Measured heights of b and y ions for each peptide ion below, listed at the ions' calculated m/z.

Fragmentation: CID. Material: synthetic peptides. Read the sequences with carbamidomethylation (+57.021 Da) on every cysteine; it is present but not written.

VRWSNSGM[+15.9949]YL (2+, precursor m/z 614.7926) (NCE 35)
256.177 180 b2
295.165 370 y2
442.256 100 b3
467.714 170 b8(2+)
499.222 160 y4
529.288 160 b4
549.245 999 b9(2+)
565.258 50 y9(2+)
586.254 300 y5
643.331 240 b5
700.297 80 y6
730.363 150 b6
787.385 110 b7
934.420 689 b8
973.408 290 y8
1097.483 70 b9

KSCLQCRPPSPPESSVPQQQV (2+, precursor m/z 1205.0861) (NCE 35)
374.203 20 y3
489.249 30 b4
502.262 10 y4
599.315 679 y5
617.308 20 b5
698.383 60 y6
769.366 10 b13(2+)
777.338 50 b6
856.398 20 b15(2+)
872.447 20 y8
896.936 40 y16(2+)
905.932 80 b16(2+)
933.439 390 b7
1001.490 20 y9
1017.507 20 y18(2+)
1018.488 150 b18(2+)
1030.492 30 b8
1082.517 190 b19(2+)
1097.523 110 y19(2+)
1098.543 140 y10
1127.545 10 b9
1141.039 440 y20(2+)
1146.547 270 b20(2+)
1195.595 220 y11
1214.577 110 b10
1282.627 40 y12
1311.630 20 b11
1379.680 10 y13
1408.682 10 b12
1476.733 340 y14
1537.725 190 b13
1624.757 40 b14
1632.834 110 y15
1711.789 50 b15
1792.865 140 y16
1810.857 999 b16
1907.910 10 b17
1920.923 50 y17

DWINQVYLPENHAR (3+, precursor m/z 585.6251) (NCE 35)
302.114 230 b2
362.180 70 y6(2+)
415.198 70 b3
418.722 50 y7(2+)
500.254 70 y8(2+)
529.241 20 b4
549.788 110 y9(2+)
613.817 30 y10(2+)
657.299 30 b5
670.839 559 y11(2+)
723.353 50 y6
727.381 999 y12(2+)
756.367 60 b6
836.437 10 y7
919.431 20 b7
1032.515 10 b8

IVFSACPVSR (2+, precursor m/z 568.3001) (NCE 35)
213.160 230 b2
262.151 40 y2
345.174 10 y6(2+)
360.228 90 b3
361.219 20 y3
447.260 90 b4
458.272 270 y4
462.224 859 y8(2+)
511.758 60 y9(2+)
518.297 170 b5
618.303 509 y5
678.328 140 b6
689.340 240 y6
776.372 340 y7
874.449 40 b8
923.440 999 y8
961.481 10 b9
1022.509 20 y9

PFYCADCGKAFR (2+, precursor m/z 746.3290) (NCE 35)
245.128 160 b2
322.187 90 y2
369.689 10 y6(2+)
393.224 200 y3
408.192 170 b3
462.721 20 y8(2+)
521.319 60 y4
542.737 120 y9(2+)
568.222 110 b4
578.341 190 y5
585.739 30 b10(2+)
624.268 559 y10(2+)
639.260 120 b5
659.273 40 b11(2+)
697.803 490 y11(2+)
738.372 999 y6
754.286 200 b6
853.398 490 y7
914.317 70 b7
924.436 450 y8
971.339 30 b8
1084.466 589 y9
1099.434 140 b9
1170.471 70 b10
1247.530 430 y10
1317.539 170 b11
1394.598 50 y11

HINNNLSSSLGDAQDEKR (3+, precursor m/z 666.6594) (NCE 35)
240.122 10 b4(2+)
251.150 120 b2
297.143 40 b5(2+)
303.214 120 y2
338.175 20 y5(2+)
353.685 120 b6(2+)
365.193 30 b3
373.693 190 y6(2+)
397.201 160 b7(2+)
431.207 40 y7(2+)
432.257 130 y3
440.717 10 b8(2+)
459.717 110 y8(2+)
479.236 50 b4
484.233 20 b9(2+)
516.259 70 y9(2+)
540.775 20 b10(2+)
547.283 120 y4
559.775 50 y10(2+)
569.286 30 b11(2+)
593.279 160 b5
603.291 100 y11(2+)
626.799 20 b12(2+)
646.807 120 y12(2+)
675.342 80 y5
703.350 40 y13(2+)
706.363 180 b6
746.379 170 y6
760.371 20 y14(2+)
783.861 20 b15(2+)
793.395 70 b7
817.392 70 y15(2+)
848.382 30 b16(2+)
861.406 120 y7
874.414 999 y16(2+)
880.427 50 b8
912.430 10 b17(2+)
918.428 509 y8
930.956 350 y17(2+)
967.459 110 b9
1031.512 70 y9
1080.543 40 b10
1118.544 40 y10
1137.565 20 b11
1205.576 40 y11
1252.592 80 b12
1292.608 40 y12
1323.629 20 b13